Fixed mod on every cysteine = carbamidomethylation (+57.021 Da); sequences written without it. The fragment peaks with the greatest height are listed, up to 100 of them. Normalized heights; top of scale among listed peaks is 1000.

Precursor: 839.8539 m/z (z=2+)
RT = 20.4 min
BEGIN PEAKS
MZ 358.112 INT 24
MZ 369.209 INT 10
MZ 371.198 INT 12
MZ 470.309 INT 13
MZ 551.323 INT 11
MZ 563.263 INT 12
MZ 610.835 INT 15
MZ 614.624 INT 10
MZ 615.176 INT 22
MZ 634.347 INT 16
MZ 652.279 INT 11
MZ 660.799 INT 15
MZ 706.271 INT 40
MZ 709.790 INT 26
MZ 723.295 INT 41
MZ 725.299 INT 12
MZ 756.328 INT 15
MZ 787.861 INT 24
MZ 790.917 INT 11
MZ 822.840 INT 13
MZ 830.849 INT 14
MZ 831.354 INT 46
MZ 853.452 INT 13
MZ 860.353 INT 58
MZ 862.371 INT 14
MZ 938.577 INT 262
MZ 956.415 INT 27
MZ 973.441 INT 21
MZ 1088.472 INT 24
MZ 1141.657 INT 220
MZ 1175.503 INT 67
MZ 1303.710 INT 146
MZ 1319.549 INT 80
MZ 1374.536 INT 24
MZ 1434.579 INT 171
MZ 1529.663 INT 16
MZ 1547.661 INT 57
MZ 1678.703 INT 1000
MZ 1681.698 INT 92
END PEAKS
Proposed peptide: MIDGSSDIHCEETGK
Probability: 99%
Mods: only the fixed ones | Formula: C66H107N19O28S2 | Intensity explained: 63% | Bonds covered: 10 of 14 | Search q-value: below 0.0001 | Neutral mass: 1677.693 Da | Residues the ladder does not order: G4-S5, T13-K15
Peak assignments:
prec	1678.70
y13	1434.58
y12	1319.55
y10	1175.50
y7	860.35
y14	1547.66
prec-17^2	831.35
y6	723.30
b7	706.27
b9	956.42
y9	1088.47
b12	1374.54
y8	973.44
y14-18	1529.66
prec-18^2	830.85
y5	563.26

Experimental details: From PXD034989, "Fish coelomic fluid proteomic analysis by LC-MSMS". Peptides were produced with trypsin as the protease. Instrument of acquisition: timsTOF Pro.